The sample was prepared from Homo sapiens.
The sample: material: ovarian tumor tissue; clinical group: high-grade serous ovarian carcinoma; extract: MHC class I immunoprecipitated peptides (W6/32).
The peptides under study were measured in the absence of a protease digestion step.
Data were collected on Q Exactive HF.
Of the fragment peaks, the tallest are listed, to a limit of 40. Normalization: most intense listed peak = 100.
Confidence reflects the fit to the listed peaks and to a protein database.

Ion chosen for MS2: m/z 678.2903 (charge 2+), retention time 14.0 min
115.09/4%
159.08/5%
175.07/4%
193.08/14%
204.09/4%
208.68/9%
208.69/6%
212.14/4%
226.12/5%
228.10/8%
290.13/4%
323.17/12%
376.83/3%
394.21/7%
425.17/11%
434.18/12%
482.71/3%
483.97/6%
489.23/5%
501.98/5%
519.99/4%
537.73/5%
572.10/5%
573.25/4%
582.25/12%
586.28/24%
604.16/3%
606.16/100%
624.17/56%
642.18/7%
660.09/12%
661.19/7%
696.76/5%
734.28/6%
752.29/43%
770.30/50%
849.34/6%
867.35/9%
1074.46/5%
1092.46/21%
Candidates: {"ESAEHSEPPQASS": "90%"}
Modifications: none
Precursor error: +1.7 ppm
Intensity explained: 50%
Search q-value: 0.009
Source protein: Pancreatic progenitor cell differentiation and proliferation factor (PPDPF, Q9H3Y8)
Residues whose order the peaks leave open: E1-E7
Ion assignments: y2 at 193.08; y5 at 489.23; y6 at 586.28; b7 at 770.30; b8 at 867.35; b8 2+ at 434.18; b9 2+ at 482.71; b10 at 1092.46; b11 2+ at 582.25; y2-H2O at 175.07; b7-H2O at 752.29; b8-H2O at 849.34; b8-H2O 2+ at 425.17; b10-H2O at 1074.46; b10-H2O 2+ at 537.73; b11-H2O 2+ at 573.25; SA internal at 159.08; PQ internal at 226.12; PPQ internal at 323.17; PPQA internal at 394.21